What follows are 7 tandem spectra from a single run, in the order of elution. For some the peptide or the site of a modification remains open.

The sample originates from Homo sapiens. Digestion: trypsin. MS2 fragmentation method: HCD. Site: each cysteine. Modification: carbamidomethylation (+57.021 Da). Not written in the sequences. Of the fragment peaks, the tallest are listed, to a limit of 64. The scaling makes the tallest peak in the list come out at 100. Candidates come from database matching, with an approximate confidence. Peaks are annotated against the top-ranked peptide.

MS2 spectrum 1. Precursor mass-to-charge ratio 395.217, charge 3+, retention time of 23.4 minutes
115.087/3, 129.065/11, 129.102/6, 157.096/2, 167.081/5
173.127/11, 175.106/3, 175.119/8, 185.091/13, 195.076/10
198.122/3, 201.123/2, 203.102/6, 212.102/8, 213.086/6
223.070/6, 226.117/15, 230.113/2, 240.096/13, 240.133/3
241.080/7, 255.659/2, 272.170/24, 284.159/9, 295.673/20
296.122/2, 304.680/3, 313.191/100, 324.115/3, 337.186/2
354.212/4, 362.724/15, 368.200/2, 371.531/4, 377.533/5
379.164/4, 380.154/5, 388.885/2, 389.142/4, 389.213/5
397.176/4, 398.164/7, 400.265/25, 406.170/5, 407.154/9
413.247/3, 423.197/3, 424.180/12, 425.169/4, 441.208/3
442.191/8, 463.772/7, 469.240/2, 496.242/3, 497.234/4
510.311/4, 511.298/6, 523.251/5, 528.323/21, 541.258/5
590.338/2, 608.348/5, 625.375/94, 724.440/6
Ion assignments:
175.119,y1+
272.170,y2+
400.265,y3+
528.323,y4+
625.375,y5+
313.191,y5++
724.440,y6+
362.724,y6++
413.247,y7++
463.772,y8++
510.311,y4-H2O+
511.298,y4-NH3+
608.348,y5-NH3+
304.680,y5-NH3++
354.212,y6-NH3++
240.096,b2-H2O+
241.080,b2-NH3+
442.191,b4-H2O+
541.258,b5-H2O+
230.113,a2+
389.213,p-H2O+++
173.127,int. TV-CO
175.106,int. TT-CO
185.091,int. TT-H2O
198.122,int. PQ-CO
201.123,int. TV
203.102,int. TT
226.117,int. PQ
Ranking:
1. QQ[+0.9840]TTVPQKPR (prob. 55%)
2. Q[+0.9840]QTTVPQKPR (prob. 45%)
Too few site-determining ions to place the modification firmly.
Protein match: Polymerase delta-interacting protein 3 (POLDIP3, Q9BY77); Observed mass: 1182.629 Da

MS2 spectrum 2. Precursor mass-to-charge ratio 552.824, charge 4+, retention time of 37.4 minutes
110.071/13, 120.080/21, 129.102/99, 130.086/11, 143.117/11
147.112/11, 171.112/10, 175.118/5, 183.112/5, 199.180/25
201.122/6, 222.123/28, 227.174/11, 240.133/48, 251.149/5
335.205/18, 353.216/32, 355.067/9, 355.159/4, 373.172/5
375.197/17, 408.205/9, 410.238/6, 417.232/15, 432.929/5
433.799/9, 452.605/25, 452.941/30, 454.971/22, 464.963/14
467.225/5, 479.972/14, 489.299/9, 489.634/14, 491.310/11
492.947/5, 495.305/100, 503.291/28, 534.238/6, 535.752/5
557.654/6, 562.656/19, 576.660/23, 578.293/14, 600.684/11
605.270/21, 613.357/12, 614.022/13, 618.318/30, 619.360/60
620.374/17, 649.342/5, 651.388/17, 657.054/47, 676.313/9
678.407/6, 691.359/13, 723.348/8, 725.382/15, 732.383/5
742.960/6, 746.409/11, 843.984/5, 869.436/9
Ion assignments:
147.112,y1+
503.291,y4+
618.318,y5+
746.409,y6+
495.305,y13+++
562.656,y15+++
619.360,y17+++
657.054,y18+++
240.133,b2+
353.216,b3+
410.238,b4+
725.382,b7+
129.102,y1-H2O+
130.086,y1-NH3+
620.374,y11-NH3++
222.123,b2-H2O+
335.205,b3-H2O+
143.117,int. IG-CO
171.112,int. IG
183.112,int. LS-H2O
201.122,int. LS
373.172,int. GLSD
Ranking:
1. [-17.0265]-QKIGLSDARLKLGVKDAREK (prob. 90%)
Matched intensity: 56%; Protein match: Polymerase delta-interacting protein 3 (POLDIP3, Q9BY77); Observed mass: 2207.267 Da

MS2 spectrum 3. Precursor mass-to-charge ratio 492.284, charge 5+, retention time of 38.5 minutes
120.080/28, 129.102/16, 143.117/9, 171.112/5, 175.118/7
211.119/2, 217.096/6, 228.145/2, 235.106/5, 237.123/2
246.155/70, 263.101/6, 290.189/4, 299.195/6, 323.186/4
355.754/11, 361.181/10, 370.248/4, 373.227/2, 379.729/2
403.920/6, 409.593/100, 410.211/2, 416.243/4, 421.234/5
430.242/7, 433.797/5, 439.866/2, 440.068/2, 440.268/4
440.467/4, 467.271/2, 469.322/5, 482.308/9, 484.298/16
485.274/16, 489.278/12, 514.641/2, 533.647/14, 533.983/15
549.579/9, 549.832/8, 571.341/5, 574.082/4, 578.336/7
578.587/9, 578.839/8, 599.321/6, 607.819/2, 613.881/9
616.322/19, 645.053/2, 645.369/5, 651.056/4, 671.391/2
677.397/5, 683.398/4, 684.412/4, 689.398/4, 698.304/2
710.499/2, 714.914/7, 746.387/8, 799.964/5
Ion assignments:
175.118,y1+
246.155,y2+
361.181,y3+
489.278,y4+
645.369,y6+
323.186,y6++
379.729,y7++
613.881,y11++
409.593,y11+++
671.391,y12++
714.914,y13++
514.641,y14+++
799.964,y15++
533.647,y15+++
571.341,y16+++
439.866,y20^5
263.101,b2+
746.387,b6+
430.242,b7++
616.322,b11++
228.145,y2-H2O+
421.234,b7-H2O++
235.106,a2+
143.117,int. IG-CO
171.112,int. IG
469.322,int. ARLK
484.298,int. ARQK
120.080,immonium F
440.068,y20^5 M+1
440.268,y20^5 M+2
440.467,y20^5 M+3
533.983,y15+++ M+1
Ranking:
1. FDARQKIGLSDARLKLGVKDAR (prob. 99%)
Matched intensity: 69%; Protein match: Polymerase delta-interacting protein 3 (POLDIP3, Q9BY77); Observed mass: 2456.384 Da

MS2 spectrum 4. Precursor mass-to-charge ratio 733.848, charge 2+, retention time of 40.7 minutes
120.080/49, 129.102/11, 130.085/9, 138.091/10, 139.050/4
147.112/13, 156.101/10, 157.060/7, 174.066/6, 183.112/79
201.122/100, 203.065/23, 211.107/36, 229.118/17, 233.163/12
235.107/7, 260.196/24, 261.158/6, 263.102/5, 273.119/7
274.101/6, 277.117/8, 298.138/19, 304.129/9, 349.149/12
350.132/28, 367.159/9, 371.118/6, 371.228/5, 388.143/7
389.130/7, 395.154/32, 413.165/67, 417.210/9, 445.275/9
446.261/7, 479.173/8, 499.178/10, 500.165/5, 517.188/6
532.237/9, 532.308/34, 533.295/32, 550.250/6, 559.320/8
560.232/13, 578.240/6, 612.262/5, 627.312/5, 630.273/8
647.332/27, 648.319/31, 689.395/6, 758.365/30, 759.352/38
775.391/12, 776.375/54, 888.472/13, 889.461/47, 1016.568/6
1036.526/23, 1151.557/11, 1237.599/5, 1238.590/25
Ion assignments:
147.112,y1+
260.196,y2+
446.261,y4+
533.295,y5+
648.319,y6+
776.375,y7+
889.461,y8+
1036.526,y9+
1151.557,y10+
1238.590,y11+
229.118,b2+
578.240,b5+
129.102,y1-H2O+
130.085,y1-NH3+
371.228,y3-H2O+
758.365,y7-H2O+
759.352,y7-NH3+
211.107,b2-H2O+
298.138,b3-H2O+
413.165,b4-H2O+
560.232,b5-H2O+
201.122,a2+
550.250,a5+
203.065,int. SD
233.163,int. FI-CO
235.107,int. DF-CO
261.158,int. FI
263.102,int. DF
274.101,int. SGQ[+0.9840]
350.132,int. SDF
388.143,int. QDSG
389.130,int. DSGQ[+0.9840]
120.080,immonium F
Ranking:
1. EVSDFIQDSGQ[+0.9840]IK (prob. 50%)
2. EVSDFIQ[+0.9840]DSGQIK (prob. 50%)
Too few site-determining ions to place the modification firmly.
Protein match: Sperm-associated antigen 7 (SPAG7, O75391); Observed mass: 1465.681 Da

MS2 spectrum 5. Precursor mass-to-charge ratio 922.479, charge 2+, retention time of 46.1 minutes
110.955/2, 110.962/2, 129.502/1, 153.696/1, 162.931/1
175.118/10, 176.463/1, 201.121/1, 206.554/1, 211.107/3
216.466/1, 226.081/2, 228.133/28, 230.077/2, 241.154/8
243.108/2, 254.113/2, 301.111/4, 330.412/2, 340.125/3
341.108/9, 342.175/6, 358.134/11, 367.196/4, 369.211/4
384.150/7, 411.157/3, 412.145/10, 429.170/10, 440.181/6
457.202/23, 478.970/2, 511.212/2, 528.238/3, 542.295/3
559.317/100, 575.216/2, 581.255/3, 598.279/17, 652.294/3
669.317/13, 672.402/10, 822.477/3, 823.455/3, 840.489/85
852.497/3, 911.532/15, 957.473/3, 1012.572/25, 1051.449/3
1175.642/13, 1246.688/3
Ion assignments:
175.118,y1+
559.317,y5+
672.402,y6+
840.489,y8+
911.532,y9+
1012.572,y10+
1175.642,y11+
241.154,b2+
369.211,b3+
598.279,b5+
669.317,b6+
542.295,y5-NH3+
822.477,y8-H2O+
581.255,b5-NH3+
652.294,b6-NH3+
201.121,int. SI
228.133,int. VQ
230.077,int. ND
243.108,int. QN
301.111,int. NDA
342.175,int. VQN
358.134,int. QND
429.170,int. QNDA
457.202,int. VQND
Ranking:
1. [+42.0106]-VVQNDAYTAPALPSSIR (prob. 99%)
Matched intensity: 83%; Protein match: Polymerase delta-interacting protein 3 (POLDIP3, Q9BY77); Observed mass: 1842.943 Da

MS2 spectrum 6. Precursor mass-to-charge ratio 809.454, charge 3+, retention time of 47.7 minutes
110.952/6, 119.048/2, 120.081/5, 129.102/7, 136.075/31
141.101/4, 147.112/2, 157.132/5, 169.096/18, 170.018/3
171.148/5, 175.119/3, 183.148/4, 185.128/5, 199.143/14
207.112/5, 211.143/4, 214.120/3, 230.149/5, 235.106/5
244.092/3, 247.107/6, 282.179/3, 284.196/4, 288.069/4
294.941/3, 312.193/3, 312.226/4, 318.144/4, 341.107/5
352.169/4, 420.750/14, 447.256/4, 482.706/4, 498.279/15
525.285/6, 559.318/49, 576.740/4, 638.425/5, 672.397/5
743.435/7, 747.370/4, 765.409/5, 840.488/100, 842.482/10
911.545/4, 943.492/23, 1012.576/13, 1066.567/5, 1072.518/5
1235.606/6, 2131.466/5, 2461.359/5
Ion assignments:
175.119,y1+
559.318,y5+
672.397,y6+
743.435,y7+
840.488,y8+
420.750,y8++
911.545,y9+
1012.576,y10+
185.128,b2+
282.179,b3+
447.256,y9-H2O++
498.279,y10-NH3++
157.132,a2+
141.101,int. AP-CO
169.096,int. AP
171.148,int. VV-CO
183.148,int. LP-CO
199.143,int. VV
207.112,int. AY-CO
211.143,int. LP
230.149,int. TK
235.106,int. AY
312.193,int. PLT
638.425,int. PLTKVV
136.075,immonium Y
Ranking:
1. ALPLTKVVQNDAYTAPALPSSIR picked at isotope +1 (prob. 90%)
Matched intensity: 69%; Protein match: Polymerase delta-interacting protein 3 (POLDIP3, Q9BY77); Observed mass: 2425.340 Da (M+1 peak)

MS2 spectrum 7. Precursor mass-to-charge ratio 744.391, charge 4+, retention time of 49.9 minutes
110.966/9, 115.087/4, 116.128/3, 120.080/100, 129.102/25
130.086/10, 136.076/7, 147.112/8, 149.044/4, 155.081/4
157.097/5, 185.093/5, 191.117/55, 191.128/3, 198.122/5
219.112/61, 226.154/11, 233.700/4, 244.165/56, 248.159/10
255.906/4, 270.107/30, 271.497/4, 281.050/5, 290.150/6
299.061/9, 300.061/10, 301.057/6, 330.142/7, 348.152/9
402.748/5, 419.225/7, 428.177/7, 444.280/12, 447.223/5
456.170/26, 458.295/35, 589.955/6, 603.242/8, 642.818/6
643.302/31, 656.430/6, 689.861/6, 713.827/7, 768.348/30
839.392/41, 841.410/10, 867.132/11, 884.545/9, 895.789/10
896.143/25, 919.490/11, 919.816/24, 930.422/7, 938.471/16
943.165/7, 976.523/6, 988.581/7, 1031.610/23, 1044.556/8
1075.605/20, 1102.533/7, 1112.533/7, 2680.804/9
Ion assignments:
147.112,y1+
248.159,y2+
458.295,y4+
988.581,y9+
1075.605,y10+
919.490,y27+++
943.165,y28+++
219.112,b2+
290.150,b3+
129.102,y1-H2O+
130.086,y1-NH3+
191.117,a2+
120.080,immonium F
Ranking:
1. FAASGGFLHHMAGLSSSKLSMSKALPLTK (prob. 90%)
Matched intensity: 38%; Protein match: Polymerase delta-interacting protein 3 (POLDIP3, Q9BY77); Observed mass: 2973.535 Da